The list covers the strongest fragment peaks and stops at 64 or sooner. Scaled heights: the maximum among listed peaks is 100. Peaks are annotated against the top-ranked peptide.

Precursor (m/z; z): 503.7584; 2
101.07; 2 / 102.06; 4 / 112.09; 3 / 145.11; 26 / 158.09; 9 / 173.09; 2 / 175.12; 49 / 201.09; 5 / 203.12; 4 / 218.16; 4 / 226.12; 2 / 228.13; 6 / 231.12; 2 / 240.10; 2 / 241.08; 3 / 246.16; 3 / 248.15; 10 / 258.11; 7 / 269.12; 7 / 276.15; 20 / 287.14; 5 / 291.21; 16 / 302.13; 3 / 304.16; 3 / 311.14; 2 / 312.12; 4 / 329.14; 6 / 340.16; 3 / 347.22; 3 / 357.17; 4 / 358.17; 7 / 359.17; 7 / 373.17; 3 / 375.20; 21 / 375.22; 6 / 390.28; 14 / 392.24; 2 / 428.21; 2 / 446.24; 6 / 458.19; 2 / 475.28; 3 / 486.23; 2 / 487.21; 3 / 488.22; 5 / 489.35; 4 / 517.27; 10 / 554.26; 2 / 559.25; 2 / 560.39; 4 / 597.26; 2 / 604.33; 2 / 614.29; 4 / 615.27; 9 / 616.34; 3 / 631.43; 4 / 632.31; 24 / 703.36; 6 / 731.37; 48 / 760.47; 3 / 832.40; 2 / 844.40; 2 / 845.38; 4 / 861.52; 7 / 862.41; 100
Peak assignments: y1 +R at 175.12; y2 +E at 304.16; y3 +A at 375.20; y6 +VQE at 731.37; b1 +(+144.10)-M at 276.15; b2 +V at 375.22; b5 +QEA at 703.36; b6 +E at 832.40; y1-NH3 at 158.09; y2-NH3 at 287.14; y3-NH3 at 358.17; y4-H2O at 486.23; y4-NH3 at 487.21; y5-H2O at 614.29; y5-NH3 at 615.27; a1 at 248.15; a2 at 347.22; a3 at 475.28; internal EA-CO at 173.09; internal EA at 201.09; internal VQ at 228.13; internal QE-H2O at 240.10; internal QE at 258.11; internal QEA-H2O at 311.14; internal QEA at 329.14; internal VQE at 357.17; internal VQEA at 428.21; internal QEAE at 458.19; imm. Q at 101.07; imm. E at 102.06; imm. R-NH3 at 112.09; tag ion at 145.11
Ranked matches: {"(+144.10)-MVQEAER": "98%"}
Chemical formula: C38[13C]3H71N12[15N]O14S
Calculated mass: 1005.5035 Da
Precursor error: -1.3 ppm
Matched intensity: 52%
Bond coverage: 5 of 6
Measured neutral mass: 1005.502 Da

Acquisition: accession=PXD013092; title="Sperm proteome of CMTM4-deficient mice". The analysed material came from Mus musculus. Conditions of this sample: material: sperm; itraq mix: Cmtm4 knockout and wild type. For digestion, trypsin was used. Instrument: Q Exactive.